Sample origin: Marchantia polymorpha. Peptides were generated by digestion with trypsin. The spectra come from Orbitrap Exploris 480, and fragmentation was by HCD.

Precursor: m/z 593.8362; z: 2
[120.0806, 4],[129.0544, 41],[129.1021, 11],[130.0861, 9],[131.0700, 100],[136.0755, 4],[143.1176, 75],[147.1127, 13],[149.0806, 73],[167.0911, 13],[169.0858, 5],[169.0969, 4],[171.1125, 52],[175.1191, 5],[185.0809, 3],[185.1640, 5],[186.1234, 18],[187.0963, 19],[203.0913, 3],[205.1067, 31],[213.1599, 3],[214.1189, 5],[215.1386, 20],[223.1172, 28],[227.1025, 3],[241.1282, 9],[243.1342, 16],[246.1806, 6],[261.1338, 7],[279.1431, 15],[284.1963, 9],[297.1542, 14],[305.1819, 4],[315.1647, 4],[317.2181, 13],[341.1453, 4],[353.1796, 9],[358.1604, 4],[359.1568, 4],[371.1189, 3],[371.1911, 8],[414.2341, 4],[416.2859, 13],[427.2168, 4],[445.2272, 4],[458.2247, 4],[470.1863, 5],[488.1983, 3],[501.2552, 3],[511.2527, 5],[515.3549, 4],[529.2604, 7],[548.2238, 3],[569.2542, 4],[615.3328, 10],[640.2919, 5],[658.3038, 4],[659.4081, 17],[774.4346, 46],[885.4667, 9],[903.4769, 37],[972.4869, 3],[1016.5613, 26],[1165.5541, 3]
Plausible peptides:
1. AVLEDGSVVAVK	secure
Modifications: none
Theoretical neutral mass: 1185.6605 Da
Precursor error: -2.2 ppm
Intensity explained: 39%
Backbone bonds with an ion: 9 of 11
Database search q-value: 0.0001
Source protein: Protein kinase domain-containing protein (AXG93_4689s1750, A0A176WKL1)
Location: 386-397
Precursor neutral mass: 1185.658 Da
Fragment assignments: {"147.1127": "y1", "246.1806": "y2", "317.2181": "y3", "416.2859": "y4", "515.3549": "y5", "659.4081": "y7", "774.4346": "y8", "903.4769": "y9", "1016.5613": "y10", "171.1125": "b2", "284.1963": "b3", "129.1021": "y1-H2O", "130.0861": "y1-NH3", "885.4667": "y9-H2O", "143.1176": "a2", "358.1604": "int. LED", "359.1568": "int. DGSV"}